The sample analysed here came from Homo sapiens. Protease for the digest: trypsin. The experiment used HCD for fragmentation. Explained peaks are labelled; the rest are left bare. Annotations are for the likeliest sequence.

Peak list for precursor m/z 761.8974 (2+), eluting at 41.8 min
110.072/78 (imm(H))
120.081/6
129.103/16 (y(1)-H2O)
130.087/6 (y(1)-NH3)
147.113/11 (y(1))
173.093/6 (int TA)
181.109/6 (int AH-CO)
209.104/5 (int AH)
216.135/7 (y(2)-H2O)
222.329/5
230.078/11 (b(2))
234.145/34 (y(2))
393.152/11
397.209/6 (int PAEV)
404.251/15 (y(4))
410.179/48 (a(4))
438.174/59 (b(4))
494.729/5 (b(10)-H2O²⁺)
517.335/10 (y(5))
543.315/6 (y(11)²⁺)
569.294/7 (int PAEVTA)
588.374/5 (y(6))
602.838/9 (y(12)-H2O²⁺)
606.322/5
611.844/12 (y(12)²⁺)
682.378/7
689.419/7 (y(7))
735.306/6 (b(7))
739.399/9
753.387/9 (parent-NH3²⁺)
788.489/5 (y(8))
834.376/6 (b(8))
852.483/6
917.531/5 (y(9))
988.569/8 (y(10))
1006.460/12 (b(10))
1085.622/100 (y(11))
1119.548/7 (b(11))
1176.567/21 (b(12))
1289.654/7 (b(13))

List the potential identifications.
DNAHPAEVTALGISK
Match confidence: very high